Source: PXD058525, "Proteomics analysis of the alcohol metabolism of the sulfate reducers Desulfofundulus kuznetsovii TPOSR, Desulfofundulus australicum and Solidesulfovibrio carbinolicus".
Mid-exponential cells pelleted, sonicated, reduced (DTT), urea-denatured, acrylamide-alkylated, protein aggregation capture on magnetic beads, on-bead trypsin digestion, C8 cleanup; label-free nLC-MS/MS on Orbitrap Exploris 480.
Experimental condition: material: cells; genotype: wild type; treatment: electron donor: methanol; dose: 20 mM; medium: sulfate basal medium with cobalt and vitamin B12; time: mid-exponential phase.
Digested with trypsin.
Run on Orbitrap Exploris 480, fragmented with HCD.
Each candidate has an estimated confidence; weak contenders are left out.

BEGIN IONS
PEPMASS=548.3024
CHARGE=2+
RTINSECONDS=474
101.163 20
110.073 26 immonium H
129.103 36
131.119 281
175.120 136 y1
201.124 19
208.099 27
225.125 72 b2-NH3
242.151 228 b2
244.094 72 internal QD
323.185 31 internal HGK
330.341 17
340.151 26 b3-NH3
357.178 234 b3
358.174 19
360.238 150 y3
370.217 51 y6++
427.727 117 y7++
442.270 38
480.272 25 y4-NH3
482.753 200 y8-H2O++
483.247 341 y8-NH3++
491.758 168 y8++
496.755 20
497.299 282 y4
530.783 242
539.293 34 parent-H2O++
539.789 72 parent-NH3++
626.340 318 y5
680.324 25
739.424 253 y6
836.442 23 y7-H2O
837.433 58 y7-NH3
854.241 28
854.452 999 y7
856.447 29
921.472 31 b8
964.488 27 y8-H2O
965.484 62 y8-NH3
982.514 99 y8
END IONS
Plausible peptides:
1) LQDIEHGKR	0.99
Formula: C46H78N16O15; Explained intensity: 84%; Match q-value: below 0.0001; From protein: [FeFe] hydrogenase H-cluster radical SAM maturase HydG (C3Y92_05405, A0A4P6HZ97); Neutral mass: 1094.590 Da